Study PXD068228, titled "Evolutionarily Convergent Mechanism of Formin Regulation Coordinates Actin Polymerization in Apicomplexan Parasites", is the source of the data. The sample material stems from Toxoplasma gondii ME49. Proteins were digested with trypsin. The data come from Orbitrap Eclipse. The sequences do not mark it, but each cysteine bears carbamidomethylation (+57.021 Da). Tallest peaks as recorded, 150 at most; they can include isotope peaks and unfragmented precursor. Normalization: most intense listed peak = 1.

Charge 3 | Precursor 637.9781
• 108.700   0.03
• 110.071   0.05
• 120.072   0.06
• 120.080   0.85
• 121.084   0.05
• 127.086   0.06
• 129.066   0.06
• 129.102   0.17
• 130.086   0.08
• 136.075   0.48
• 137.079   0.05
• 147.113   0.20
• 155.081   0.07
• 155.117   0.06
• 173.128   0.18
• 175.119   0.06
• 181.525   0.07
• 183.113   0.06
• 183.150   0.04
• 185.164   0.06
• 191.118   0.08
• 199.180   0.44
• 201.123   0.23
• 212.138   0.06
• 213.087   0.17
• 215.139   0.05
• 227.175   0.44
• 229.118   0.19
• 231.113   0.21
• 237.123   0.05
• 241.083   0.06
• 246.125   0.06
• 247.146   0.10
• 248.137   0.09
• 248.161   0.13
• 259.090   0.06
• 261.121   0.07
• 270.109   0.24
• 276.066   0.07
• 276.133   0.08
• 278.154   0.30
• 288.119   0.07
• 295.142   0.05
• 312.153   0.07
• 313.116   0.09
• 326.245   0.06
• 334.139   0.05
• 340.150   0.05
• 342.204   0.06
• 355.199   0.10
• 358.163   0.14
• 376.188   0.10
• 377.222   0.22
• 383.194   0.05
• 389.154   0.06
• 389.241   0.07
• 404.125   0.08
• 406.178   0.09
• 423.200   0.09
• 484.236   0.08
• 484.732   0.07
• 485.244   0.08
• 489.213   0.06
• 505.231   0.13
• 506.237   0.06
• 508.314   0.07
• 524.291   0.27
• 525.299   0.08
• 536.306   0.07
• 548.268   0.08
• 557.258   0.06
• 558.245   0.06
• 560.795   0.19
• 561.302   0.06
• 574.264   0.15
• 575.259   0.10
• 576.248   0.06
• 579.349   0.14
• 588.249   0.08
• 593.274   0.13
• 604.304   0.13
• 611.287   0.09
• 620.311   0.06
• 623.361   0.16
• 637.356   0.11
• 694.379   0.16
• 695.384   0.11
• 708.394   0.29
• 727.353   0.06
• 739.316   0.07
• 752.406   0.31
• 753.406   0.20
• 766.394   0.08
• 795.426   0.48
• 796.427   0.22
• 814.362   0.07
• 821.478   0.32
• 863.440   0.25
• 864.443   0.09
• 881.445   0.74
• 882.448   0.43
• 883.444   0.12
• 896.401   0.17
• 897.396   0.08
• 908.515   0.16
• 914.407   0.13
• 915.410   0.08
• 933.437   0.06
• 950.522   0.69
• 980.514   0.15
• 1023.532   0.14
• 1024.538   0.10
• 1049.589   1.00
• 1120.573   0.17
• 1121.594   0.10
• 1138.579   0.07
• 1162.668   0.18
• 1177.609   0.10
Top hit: GADCIAFGPDITDAFLTK (prob. 99%)
Modifications: only the fixed ones
Theoretical neutral mass: 1910.9084 Da
Share of listed intensity explained: 22%
Species: Toxoplasma gondii
Peaks accounted for: {"120.080": "imm. F", "121.084": "imm. F M+1", "129.066": "b2", "129.102": "y1-H2O", "130.086": "y1-NH3", "147.113": "y1", "248.161": "y2", "404.125": "b4", "508.314": "y4", "560.795": "y10(2+)", "561.302": "y10(2+) M+1", "579.349": "y5", "588.249": "b6", "694.379": "y6", "695.384": "y6 M+1", "795.426": "y7", "796.427": "y7 M+1", "908.515": "y8", "1023.532": "y9", "1024.538": "y9 M+1", "1120.573": "y10", "1177.609": "y11"}
Probably co-isolated: QFFSTYGTVEEVFVMK [z=3] - b2 276.133, y2 278.154, y3 377.222, y4 524.291, b5 611.287, y5 623.361, y6 752.406, y7 881.445, y8 980.514, y10 1138.579